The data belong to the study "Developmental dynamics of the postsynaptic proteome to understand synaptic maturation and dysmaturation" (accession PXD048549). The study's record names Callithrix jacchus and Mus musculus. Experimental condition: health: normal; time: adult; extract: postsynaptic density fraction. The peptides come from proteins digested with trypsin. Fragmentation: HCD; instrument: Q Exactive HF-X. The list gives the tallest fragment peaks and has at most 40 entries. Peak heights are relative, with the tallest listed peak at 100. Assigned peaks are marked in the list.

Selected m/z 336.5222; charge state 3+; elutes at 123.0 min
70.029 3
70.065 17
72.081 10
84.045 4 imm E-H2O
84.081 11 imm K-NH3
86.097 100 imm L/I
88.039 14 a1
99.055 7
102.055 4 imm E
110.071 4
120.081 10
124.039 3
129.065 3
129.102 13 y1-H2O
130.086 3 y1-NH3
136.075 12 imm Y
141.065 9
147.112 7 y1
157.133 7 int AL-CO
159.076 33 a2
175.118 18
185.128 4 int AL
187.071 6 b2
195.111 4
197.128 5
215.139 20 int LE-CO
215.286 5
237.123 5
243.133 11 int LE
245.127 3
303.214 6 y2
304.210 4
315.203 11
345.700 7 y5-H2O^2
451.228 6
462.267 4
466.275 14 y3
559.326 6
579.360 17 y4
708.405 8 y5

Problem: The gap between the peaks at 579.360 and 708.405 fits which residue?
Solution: Spacing 129.045 -> glutamate (E), residue mass 129.043.

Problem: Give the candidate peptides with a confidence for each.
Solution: DALELYRK
Match confidence: 95%
Alternatives: n/a

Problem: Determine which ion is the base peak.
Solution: The annotation at m/z 86.097 is imm L/I, which stands for the immonium ion of leucine or isoleucine.

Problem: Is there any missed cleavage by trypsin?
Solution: 1, after R7.